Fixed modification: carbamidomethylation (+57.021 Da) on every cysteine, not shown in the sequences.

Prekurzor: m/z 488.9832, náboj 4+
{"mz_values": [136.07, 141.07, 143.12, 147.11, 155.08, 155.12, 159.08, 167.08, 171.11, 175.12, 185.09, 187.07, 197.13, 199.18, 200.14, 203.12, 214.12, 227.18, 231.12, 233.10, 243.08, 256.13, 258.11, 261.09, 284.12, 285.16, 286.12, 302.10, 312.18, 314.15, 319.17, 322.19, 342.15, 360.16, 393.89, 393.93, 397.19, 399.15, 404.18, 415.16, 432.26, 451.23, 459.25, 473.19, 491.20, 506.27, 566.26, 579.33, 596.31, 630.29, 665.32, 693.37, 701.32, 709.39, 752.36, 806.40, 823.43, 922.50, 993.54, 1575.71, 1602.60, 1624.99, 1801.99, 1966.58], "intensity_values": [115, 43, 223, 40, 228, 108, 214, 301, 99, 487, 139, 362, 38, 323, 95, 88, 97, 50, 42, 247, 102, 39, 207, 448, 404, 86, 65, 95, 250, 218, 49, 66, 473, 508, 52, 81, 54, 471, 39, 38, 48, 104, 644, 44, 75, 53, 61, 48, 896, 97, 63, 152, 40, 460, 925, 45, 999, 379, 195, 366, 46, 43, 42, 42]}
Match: EMVMPGEDAAVNLHFHR - near certain, 99%
PTMs: none
Formula: C84H129N25O25S2
Theoretical neutral mass: 1951.9033 Da
Matched intensity: 69%
Bonds covered: 11 of 16
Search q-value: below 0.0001
Organism: Schistosoma mansoni
Stretches of unproven order: E1-M2, P5-A9
Explained peaks: 143.12 -> int. AV-CO | 155.08 -> int. PG | 159.08 -> int. GE-CO | 171.11 -> int. AV | 175.12 -> y1 | 187.07 -> int. GE | 203.12 -> int. MV-CO | 214.12 -> int. VN | 231.12 -> int. MV | 233.10 -> a2 | 243.08 -> b2-H2O | 258.11 -> int. DAA | 261.09 -> b2 | 284.12 -> int. PGE | 285.16 -> int. AVN | 286.12 -> int. MPG | 302.10 -> int. GED | 312.18 -> y2 | 342.15 -> b3-H2O | 360.16 -> b3 | 399.15 -> int. PGED | 415.16 -> int. MPGE | 459.25 -> y3 | 473.19 -> b4-H2O | 491.20 -> b4 | 596.31 -> y4 | 709.39 -> y5 | 806.40 -> y6-NH3 | 823.43 -> y6 | 922.50 -> y7 | 993.54 -> y8

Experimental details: Source organism: Schistosoma mansoni. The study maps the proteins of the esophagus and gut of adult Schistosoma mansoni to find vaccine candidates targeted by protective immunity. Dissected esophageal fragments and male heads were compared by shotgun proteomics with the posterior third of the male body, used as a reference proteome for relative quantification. Sample details: material: esophageal fragment; time: adult, 45 days after mouse infection. Digestion of the proteins employed trypsin.